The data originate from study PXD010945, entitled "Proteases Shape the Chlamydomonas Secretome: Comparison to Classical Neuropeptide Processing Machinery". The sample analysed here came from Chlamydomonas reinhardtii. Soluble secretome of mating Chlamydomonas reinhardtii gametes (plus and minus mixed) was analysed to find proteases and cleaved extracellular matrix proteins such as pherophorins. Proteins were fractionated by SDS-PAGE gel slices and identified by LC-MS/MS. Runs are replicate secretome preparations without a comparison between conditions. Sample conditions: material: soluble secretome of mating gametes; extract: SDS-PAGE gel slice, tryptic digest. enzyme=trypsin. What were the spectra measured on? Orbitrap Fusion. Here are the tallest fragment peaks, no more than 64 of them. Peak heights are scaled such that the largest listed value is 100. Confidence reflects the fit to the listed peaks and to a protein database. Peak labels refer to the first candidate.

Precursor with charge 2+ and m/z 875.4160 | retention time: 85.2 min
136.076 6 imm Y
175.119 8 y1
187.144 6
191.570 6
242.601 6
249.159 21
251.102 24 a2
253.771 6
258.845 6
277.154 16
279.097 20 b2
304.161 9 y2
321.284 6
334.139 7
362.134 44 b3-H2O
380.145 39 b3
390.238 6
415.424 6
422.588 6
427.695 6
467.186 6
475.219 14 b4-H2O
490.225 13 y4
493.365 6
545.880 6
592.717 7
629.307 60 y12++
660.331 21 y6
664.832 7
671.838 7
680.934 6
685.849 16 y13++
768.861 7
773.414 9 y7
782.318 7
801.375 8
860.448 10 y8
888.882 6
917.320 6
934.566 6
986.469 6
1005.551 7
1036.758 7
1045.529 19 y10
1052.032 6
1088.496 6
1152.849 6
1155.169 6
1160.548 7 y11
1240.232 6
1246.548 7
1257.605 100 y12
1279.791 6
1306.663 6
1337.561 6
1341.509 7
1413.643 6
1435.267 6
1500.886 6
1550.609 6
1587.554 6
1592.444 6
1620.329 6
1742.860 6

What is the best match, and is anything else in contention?
- DYTLPDGQSIAVGEER, 99%

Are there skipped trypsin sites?
Zero.